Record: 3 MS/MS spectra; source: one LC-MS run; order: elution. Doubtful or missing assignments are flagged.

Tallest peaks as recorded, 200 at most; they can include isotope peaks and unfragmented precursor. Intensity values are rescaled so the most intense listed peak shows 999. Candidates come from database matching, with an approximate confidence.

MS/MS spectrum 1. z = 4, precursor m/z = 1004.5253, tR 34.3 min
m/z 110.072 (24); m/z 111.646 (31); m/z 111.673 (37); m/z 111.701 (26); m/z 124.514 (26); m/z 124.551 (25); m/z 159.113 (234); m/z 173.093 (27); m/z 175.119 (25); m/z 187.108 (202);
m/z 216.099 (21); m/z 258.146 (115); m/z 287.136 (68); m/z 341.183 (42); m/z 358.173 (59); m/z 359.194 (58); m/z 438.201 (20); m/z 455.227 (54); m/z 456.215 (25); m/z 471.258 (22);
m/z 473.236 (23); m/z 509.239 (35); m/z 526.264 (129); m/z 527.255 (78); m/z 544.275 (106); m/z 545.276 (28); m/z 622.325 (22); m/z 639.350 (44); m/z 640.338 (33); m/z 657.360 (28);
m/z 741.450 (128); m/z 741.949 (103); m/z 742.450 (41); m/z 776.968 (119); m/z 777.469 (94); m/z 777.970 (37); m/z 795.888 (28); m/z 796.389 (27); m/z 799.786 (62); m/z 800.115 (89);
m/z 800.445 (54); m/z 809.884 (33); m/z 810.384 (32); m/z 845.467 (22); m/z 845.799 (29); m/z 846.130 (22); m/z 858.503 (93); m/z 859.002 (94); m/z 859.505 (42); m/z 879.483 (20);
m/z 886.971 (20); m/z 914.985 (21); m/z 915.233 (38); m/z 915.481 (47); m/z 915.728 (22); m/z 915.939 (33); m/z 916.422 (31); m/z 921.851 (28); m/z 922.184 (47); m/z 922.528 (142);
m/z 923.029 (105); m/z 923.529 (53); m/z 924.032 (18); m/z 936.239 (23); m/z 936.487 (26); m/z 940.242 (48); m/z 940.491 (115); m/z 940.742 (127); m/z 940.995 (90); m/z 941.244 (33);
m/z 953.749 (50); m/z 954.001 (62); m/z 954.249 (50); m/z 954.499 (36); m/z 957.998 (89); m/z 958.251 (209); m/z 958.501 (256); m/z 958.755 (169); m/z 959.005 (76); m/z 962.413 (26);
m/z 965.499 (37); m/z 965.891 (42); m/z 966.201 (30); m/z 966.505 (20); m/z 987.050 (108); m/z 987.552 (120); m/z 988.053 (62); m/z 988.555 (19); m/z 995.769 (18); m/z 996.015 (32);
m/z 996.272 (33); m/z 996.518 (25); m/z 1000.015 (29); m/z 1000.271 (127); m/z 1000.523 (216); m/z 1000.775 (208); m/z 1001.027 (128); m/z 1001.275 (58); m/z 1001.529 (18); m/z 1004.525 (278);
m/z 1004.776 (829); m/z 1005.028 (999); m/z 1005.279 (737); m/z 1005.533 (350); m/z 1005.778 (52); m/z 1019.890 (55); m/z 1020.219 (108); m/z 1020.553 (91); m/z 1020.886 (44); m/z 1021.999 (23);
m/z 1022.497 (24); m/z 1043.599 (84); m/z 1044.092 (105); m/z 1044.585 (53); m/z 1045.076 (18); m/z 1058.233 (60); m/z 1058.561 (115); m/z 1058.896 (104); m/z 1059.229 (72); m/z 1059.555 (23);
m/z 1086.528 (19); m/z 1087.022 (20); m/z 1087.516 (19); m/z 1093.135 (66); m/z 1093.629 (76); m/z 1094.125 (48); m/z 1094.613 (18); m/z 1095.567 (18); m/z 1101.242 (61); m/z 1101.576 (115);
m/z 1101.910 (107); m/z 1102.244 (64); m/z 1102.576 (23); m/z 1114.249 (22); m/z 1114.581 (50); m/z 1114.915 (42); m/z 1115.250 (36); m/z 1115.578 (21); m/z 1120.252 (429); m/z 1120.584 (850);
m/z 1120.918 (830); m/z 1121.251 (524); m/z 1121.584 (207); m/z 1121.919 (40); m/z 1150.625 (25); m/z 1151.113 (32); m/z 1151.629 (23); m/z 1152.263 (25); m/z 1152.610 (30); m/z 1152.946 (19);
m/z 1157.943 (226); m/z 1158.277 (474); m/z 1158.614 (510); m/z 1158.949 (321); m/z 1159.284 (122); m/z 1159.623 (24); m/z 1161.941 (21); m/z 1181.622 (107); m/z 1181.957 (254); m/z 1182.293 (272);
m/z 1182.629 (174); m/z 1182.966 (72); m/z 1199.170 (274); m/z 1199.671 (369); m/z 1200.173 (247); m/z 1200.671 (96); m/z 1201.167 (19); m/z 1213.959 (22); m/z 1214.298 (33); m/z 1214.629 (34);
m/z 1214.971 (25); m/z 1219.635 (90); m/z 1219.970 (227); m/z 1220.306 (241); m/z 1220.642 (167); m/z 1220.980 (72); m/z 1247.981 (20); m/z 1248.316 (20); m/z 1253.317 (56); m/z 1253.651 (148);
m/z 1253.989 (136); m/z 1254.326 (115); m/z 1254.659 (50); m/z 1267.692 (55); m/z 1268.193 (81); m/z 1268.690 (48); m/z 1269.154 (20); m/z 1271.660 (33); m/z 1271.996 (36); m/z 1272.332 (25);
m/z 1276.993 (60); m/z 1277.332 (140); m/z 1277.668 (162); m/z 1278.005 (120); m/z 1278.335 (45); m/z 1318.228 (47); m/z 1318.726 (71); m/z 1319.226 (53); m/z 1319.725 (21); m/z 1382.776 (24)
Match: SVATNALGEDYMKTHPDVLEQYAPYGLTK[+42.0106]PIPANLR [0.90]
Backbone bonds with an ion: 20 of 35
Precursor neutral mass: 4014.072 Da
Peak labels:
- y1, 175.119
- y16²⁺, 922.528
- y17²⁺, 987.050
- y18²⁺, 1043.599
- y19²⁺, 1093.135
- y20²⁺, 1150.625
- y21²⁺, 1199.170
- y21³⁺, 799.786
- y22²⁺, 1267.692
- y22³⁺, 845.467
- y23²⁺, 1318.228
- y24³⁺, 921.851
- y25³⁺, 965.499
- y26³⁺, 1019.890
- y27³⁺, 1058.233
- y28³⁺, 1101.242
- y29³⁺, 1120.252
- y30³⁺, 1157.943
- y31³⁺, 1181.622
- y32³⁺, 1219.635
- y33³⁺, 1253.317
- y33⁴⁺, 940.242
- y34³⁺, 1276.993
- y34⁴⁺, 957.998
- b2, 187.108
- b3, 258.146
- b4, 359.194
- b5, 473.236
- b6, 544.275
- b7, 657.360
- b15²⁺, 809.884
- b17²⁺, 915.939
- b19²⁺, 1021.999
- b20²⁺, 1086.528
- b4-H2O, 341.183
- b5-H2O, 455.227
- b5-NH3, 456.215
- b6-H2O, 526.264
- b6-NH3, 527.255
- b7-H2O, 639.350
- b7-NH3, 640.338
- a2, 159.113
- precursor-H2O⁴⁺, 1000.015
- precursor-NH3⁴⁺, 1000.271
- precursor⁴⁺, 1004.525
- internal-ATN, 287.136
- internal-ATNA, 358.173
- immonium H, 110.072
- b6 13C, 545.276
- y21³⁺ 13C, 800.115
- y21³⁺ 13C2, 800.445
- b15²⁺ 13C, 810.384
- y22³⁺ 13C, 845.799
- y22³⁺ 13C2, 846.130
- y24³⁺ 13C, 922.184
- y16²⁺ 13C, 923.029
- y16²⁺ 13C2, 923.529
- y16²⁺ 13C3, 924.032
- y33⁴⁺ 13C, 940.491
- y33⁴⁺ 13C2, 940.742
- y33⁴⁺ 13C3, 940.995
- y34⁴⁺ 13C, 958.251
- y34⁴⁺ 13C2, 958.501
- y34⁴⁺ 13C3, 958.755
- y17²⁺ 13C, 987.552
- y17²⁺ 13C2, 988.053
- y17²⁺ 13C3, 988.555
- precursor-NH3⁴⁺ 13C, 1000.523
- precursor-NH3⁴⁺ 13C2, 1000.775
- precursor-NH3⁴⁺ 13C3, 1001.027
- precursor⁴⁺ 13C, 1004.776
- precursor⁴⁺ 13C2, 1005.028
- precursor⁴⁺ 13C3, 1005.279
- y26³⁺ 13C, 1020.219
- y26³⁺ 13C2, 1020.553
- y26³⁺ 13C3, 1020.886
- b19²⁺ 13C, 1022.497
- y18²⁺ 13C, 1044.092
- y18²⁺ 13C2, 1044.585
- y27³⁺ 13C, 1058.561
- y27³⁺ 13C2, 1058.896
- y27³⁺ 13C3, 1059.229
- b20²⁺ 13C, 1087.022
- b20²⁺ 13C2, 1087.516
- y19²⁺ 13C, 1093.629
- y19²⁺ 13C2, 1094.125
- y28³⁺ 13C, 1101.576
- y28³⁺ 13C2, 1101.910
- y28³⁺ 13C3, 1102.244
- y29³⁺ 13C, 1120.584
- y29³⁺ 13C2, 1120.918
- y29³⁺ 13C3, 1121.251
- y30³⁺ 13C, 1158.277
- y30³⁺ 13C2, 1158.614
- y30³⁺ 13C3, 1158.949
- y31³⁺ 13C, 1181.957
- y31³⁺ 13C2, 1182.293
- y31³⁺ 13C3, 1182.629
- y21²⁺ 13C, 1199.671
- y21²⁺ 13C2, 1200.173
- y21²⁺ 13C3, 1200.671
- y32³⁺ 13C, 1219.970
- y32³⁺ 13C2, 1220.306
- y32³⁺ 13C3, 1220.642
- y33³⁺ 13C, 1253.651
- y33³⁺ 13C2, 1253.989
- y33³⁺ 13C3, 1254.326
- y22²⁺ 13C, 1268.193
- y22²⁺ 13C2, 1268.690
- y34³⁺ 13C, 1277.332
- y34³⁺ 13C2, 1277.668
- y34³⁺ 13C3, 1278.005
- y23²⁺ 13C, 1318.726
- y23²⁺ 13C2, 1319.226
- y23²⁺ 13C3, 1319.725

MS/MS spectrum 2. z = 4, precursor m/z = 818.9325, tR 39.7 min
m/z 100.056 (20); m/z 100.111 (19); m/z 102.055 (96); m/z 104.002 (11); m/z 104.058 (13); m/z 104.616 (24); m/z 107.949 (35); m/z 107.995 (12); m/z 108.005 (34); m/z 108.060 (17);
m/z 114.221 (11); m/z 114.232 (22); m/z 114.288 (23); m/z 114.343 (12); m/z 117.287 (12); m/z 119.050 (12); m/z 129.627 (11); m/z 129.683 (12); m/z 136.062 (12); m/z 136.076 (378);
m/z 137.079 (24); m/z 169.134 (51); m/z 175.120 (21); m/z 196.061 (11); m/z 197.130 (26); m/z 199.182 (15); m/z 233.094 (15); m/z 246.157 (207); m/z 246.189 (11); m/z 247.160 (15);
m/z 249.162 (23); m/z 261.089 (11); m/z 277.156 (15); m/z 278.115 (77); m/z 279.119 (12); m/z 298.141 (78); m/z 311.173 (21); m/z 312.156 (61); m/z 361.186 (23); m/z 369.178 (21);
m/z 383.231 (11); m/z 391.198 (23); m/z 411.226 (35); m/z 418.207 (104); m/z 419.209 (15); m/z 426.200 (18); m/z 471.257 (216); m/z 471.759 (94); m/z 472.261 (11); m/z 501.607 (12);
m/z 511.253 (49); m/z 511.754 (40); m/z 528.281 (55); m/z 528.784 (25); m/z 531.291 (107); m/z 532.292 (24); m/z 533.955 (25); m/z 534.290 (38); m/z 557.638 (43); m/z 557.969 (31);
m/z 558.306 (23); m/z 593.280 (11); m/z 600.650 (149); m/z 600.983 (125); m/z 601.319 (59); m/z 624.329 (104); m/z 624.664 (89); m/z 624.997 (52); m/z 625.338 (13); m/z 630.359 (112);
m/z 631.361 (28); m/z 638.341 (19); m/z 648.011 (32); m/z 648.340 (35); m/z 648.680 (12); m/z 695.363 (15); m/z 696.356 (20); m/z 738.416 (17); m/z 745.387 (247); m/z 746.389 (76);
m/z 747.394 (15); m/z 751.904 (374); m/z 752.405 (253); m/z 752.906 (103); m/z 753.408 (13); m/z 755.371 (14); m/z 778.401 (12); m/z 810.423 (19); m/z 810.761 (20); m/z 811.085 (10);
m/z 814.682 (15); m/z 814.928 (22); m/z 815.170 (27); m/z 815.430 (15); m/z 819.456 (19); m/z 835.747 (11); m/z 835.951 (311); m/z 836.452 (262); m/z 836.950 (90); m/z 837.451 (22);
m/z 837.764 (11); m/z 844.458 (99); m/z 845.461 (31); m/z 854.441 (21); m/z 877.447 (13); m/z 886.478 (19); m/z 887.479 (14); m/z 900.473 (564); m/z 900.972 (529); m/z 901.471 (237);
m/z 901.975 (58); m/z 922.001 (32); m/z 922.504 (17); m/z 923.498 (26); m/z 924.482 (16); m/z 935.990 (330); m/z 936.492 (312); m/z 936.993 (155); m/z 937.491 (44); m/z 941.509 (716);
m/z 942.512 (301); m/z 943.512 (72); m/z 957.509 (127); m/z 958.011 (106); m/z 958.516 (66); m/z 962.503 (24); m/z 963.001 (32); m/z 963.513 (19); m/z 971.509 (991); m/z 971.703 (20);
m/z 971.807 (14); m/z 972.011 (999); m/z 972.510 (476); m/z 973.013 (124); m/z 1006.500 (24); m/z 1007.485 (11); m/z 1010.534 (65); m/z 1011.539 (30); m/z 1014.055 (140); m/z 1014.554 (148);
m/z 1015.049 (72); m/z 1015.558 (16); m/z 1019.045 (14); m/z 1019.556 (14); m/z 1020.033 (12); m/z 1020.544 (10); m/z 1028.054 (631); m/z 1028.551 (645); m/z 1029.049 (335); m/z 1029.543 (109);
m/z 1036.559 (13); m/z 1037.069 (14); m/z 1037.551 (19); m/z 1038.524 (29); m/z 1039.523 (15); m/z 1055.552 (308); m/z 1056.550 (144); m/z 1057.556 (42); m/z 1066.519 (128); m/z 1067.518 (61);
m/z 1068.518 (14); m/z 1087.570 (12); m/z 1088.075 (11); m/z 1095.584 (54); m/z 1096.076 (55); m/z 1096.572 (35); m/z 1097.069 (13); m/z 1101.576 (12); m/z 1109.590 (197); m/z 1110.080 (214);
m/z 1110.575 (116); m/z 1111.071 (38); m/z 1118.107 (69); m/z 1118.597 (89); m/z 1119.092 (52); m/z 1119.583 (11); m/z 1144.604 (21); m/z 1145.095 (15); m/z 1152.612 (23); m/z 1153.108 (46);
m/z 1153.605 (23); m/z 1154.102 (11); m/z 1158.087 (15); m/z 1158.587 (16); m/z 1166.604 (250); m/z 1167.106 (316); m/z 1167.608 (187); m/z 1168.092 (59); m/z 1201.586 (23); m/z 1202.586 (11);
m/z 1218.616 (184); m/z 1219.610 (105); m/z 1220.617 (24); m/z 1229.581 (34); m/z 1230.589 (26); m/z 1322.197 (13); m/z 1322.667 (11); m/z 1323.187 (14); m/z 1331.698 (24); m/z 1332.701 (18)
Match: [+42.0106]-FTKETIEDLRGGLPAEAALYNPVDVLGDAR [0.80]; FTK[+42.0106]ETIEDLRGGLPAEAALYNPVDVLGDAR [0.20]
Too few site-determining ions to place the modification firmly.
Precursor neutral mass: 3271.701 Da
Peak labels (best match):
- y1, 175.120
- y2, 246.157
- y3, 361.186
- y4, 418.207
- y5, 531.291
- y6, 630.359
- y7, 745.387
- y8, 844.458
- y9, 941.509
- y9²⁺, 471.257
- y10, 1055.552
- y10²⁺, 528.281
- y11, 1218.616
- y12, 1331.698
- y24³⁺, 837.764
- b8, 1006.500
- b10²⁺, 638.341
- b12²⁺, 695.363
- b13²⁺, 751.904
- b13³⁺, 501.607
- b14³⁺, 533.955
- b15²⁺, 835.951
- b15³⁺, 557.638
- b16²⁺, 900.473
- b16³⁺, 600.650
- b17²⁺, 935.990
- b17³⁺, 624.329
- b18²⁺, 971.509
- b18³⁺, 648.011
- b19²⁺, 1028.054
- b20²⁺, 1109.590
- b21²⁺, 1166.604
- b22³⁺, 810.423
- b24²⁺, 1322.197
- y9-H2O, 923.498
- y9-NH3, 924.482
- y10-H2O, 1037.551
- y10-NH3, 1038.524
- y11-NH3, 1201.586
- y17-NH3²⁺, 877.447
- b9-H2O, 1101.576
- b18-H2O²⁺, 962.503
- b18-NH3²⁺, 963.001
- b19-H2O²⁺, 1019.045
- b21-NH3²⁺, 1158.087
- precursor-NH3⁴⁺, 814.682
- internal-PV-CO, 169.134
- internal-PV, 197.130
- internal-LY-CO, 249.162
- internal-LY, 277.156
- internal-YN, 278.115
- internal-PAE, 298.141
- internal-NPV, 311.173
- internal-PVD, 312.156
- internal-PAEA, 369.178
- internal-LYN, 391.198
- internal-LPAE, 411.226
- internal-NPVD, 426.200
- immonium E, 102.055
- immonium Y, 136.076
- immonium Y 13C, 137.079
- y2 13C, 247.160
- internal-YN 13C, 279.119
- y4 13C, 419.209
- y9²⁺ 13C, 471.759
- y9²⁺ 13C2, 472.261
- y10²⁺ 13C, 528.784
- y5 13C, 532.292
- b14³⁺ 13C, 534.290
- b15³⁺ 13C, 557.969
- b15³⁺ 13C2, 558.306
- b16³⁺ 13C, 600.983
- b16³⁺ 13C2, 601.319
- b17³⁺ 13C, 624.664
- b17³⁺ 13C2, 624.997
- y6 13C, 631.361
- b18³⁺ 13C, 648.340
- b18³⁺ 13C2, 648.680
- y7 13C, 746.389
- y7 13C2, 747.394
- b13²⁺ 13C, 752.405
- b13²⁺ 13C2, 752.906
- b13²⁺ 13C3, 753.408
- b22³⁺ 13C, 810.761
- precursor-NH3⁴⁺ 13C, 814.928
- b15²⁺ 13C, 836.452
- b15²⁺ 13C2, 836.950
- b15²⁺ 13C3, 837.451
- y8 13C, 845.461
- b16²⁺ 13C, 900.972
- b16²⁺ 13C2, 901.471
- b16²⁺ 13C3, 901.975
- b17²⁺ 13C, 936.492
- b17²⁺ 13C2, 936.993
- b17²⁺ 13C3, 937.491
- y9 13C, 942.512
- y9 13C2, 943.512
- b18²⁺ 13C, 972.011
- b18²⁺ 13C2, 972.510
- b18²⁺ 13C3, 973.013
- b19²⁺ 13C, 1028.551
- b19²⁺ 13C2, 1029.049
- b19²⁺ 13C3, 1029.543
- y10-NH3 13C, 1039.523
- y10 13C, 1056.550
- y10 13C2, 1057.556
- b21-NH3²⁺ 13C, 1158.587
- b21²⁺ 13C, 1167.106
- b21²⁺ 13C2, 1167.608
- y11-NH3 13C, 1202.586
- y11 13C, 1219.610
- y11 13C2, 1220.617
- y12 13C, 1332.701

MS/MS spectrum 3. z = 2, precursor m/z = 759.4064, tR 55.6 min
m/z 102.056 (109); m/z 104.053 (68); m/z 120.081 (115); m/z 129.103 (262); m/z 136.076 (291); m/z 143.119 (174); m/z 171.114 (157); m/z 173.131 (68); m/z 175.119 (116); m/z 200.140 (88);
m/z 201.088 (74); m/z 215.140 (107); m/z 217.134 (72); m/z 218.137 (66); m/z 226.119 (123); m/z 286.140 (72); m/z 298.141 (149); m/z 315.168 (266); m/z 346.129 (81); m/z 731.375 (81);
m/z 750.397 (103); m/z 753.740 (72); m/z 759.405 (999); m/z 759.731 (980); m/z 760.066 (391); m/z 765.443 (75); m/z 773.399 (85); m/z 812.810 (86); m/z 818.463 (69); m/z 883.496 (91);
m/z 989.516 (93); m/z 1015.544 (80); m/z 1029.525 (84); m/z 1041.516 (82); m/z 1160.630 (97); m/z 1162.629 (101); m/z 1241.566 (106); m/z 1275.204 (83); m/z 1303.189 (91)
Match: no peptide assigned
Precursor neutral mass: 1516.798 Da

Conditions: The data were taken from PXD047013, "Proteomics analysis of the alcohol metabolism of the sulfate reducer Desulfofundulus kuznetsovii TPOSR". The sample material stems from Desulfofundulus sp. TPOSR. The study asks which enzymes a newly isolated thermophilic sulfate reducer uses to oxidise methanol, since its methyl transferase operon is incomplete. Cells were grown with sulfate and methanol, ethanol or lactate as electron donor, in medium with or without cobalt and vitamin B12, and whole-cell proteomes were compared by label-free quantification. Conditions of this sample: strain: TPOSR (DSM 110707); genome: GCF_011393055.1; material: cells; treatment: lactate (20 mM) as electron donor; time: mid-exponential phase. The protease here was trypsin. Instrument and fragmentation method: Orbitrap Exploris 480, HCD.